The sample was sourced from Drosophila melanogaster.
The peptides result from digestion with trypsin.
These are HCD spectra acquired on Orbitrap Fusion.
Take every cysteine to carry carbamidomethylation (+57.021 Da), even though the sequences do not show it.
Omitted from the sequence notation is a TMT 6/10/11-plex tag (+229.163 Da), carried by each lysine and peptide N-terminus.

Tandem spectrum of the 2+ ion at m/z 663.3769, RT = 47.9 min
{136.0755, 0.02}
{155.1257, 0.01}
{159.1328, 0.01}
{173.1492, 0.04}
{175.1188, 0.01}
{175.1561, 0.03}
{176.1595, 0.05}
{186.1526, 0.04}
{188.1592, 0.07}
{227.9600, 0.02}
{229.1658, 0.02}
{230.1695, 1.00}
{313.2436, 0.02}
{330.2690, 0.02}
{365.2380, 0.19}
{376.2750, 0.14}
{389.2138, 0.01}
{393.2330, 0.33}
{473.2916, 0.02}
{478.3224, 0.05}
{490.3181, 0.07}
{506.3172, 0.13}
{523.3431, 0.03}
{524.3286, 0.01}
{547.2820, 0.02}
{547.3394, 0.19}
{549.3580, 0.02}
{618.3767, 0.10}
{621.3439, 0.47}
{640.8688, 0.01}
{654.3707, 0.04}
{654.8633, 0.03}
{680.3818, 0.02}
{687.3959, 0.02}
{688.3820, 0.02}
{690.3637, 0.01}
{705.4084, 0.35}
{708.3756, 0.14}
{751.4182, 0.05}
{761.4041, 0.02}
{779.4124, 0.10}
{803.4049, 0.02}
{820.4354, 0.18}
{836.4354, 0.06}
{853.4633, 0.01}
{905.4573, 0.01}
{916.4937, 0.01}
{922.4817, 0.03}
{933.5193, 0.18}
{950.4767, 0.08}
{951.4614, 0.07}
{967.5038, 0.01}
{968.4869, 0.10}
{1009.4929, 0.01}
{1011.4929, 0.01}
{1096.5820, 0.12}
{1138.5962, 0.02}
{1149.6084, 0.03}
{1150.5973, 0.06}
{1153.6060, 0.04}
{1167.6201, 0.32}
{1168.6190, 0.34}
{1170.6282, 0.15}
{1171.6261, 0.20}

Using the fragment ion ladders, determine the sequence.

The neutral mass is 1324.739 Da for the 2+ precursor at m/z 663.3769.

y series read C-terminus first; origin at water plus a proton (19.018):
y1 376.2750: +357.2572 = K(+229.16)
y2 490.3181: +114.0431 = N
y3 547.3394: +57.0213 = G
y4 618.3767: +71.0373 = A
y5 705.4084: +87.0317 = S
y6 820.4354: +115.0270 = D
y7 933.5193: +113.0839 = L/I
From the last y ion to the intact peptide (MH+): 392.23 = Y with the terminal +229.16

b series, reading in from the N-terminus, initial value a proton (1.007):
b1 393.2330: +392.2257 = Y with the terminal +229.16
b2 506.3172: +113.0842 = L/I
b3 621.3439: +115.0267 = D
b4 708.3756: +87.0317 = S
b5 779.4124: +71.0368 = A
b6 836.4354: +57.0230 = G
b7 950.4767: +114.0413 = N
Subtract the last b ion from the whole peptide (MH+, less water): 357.26 = K(+229.16)

matched_peptide = YLDSAGNK; calculated_mass = 1324.739 Da. The mass differences alone cannot distinguish L from I.

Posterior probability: 0.99
Peak annotations: 376.2750: y1, 490.3181: y2, 547.3394: y3, 618.3767: y4, 705.4084: y5, 820.4354: y6, 933.5193: y7, 393.2330: b1, 506.3172: b2, 621.3439: b3, 708.3756: b4, 779.4124: b5, 836.4354: b6, 950.4767: b7, 473.2916: y2-NH3, 687.3959: y5-H2O, 688.3820: y5-NH3, 803.4049: y6-NH3, 916.4937: y7-NH3, 690.3637: b4-H2O, 761.4041: b5-H2O, 365.2380: a1, 478.3224: a2, 680.3818: a4, 751.4182: a5, 922.4817: a7, 654.3707: parent-H2O^2+, 654.8633: parent-NH3^2+, 136.0755: imm. Y, 230.1695: intact tag